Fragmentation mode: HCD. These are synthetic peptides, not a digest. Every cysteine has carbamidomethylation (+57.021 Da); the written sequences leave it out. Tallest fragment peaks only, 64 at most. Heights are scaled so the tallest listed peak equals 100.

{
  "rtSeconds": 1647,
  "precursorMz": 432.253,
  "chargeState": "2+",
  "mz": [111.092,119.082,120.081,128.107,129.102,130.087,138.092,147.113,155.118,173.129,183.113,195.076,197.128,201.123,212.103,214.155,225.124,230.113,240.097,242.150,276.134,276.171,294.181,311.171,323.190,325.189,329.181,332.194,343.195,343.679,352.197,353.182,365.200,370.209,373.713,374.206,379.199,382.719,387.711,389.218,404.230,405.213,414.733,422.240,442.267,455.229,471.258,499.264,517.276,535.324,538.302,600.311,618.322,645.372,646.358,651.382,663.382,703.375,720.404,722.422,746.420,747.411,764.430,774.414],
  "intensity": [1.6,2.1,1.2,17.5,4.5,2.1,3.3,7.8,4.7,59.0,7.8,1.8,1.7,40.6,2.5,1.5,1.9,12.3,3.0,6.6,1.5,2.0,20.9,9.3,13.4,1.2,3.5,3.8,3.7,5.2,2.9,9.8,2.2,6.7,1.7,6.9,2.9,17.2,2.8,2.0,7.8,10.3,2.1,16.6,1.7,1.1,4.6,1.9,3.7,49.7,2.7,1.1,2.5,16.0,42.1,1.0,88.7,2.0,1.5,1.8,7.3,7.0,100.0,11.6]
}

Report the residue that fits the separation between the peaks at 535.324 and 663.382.
The gap equals 128.058 and corresponds to glutamine (Q), which has a residue mass of 128.059.

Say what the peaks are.
120.081 Imm-F
129.102 y(1)-18
130.087 y(1)-17
147.113 y(1)
173.129 a(2)
183.113 b(2)-18
201.123 b(2)
212.103 int TQ-18
214.155 int QL-28
230.113 int TQ
242.150 int QL
276.134 int QF
276.171 y(2)-18
294.181 y(2)
311.171 b(3)-18
325.189 int TQL-18
329.181 b(3)
332.194 y(5)^2
343.195 int TQL
370.209 int QLQ
373.713 y(6)-18^2
374.206 y(6)-17^2
382.719 y(6)^2
389.218 int LQF
404.230 y(3)-18
405.213 y(3)-17
422.240 y(3)
442.267 b(4)
471.258 int TQLQ
517.276 int QLQF
535.324 y(4)
646.358 y(5)-17
663.382 y(5)
746.420 y(6)-18
764.430 y(6)

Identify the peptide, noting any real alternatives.
  VTQLQFK [99%]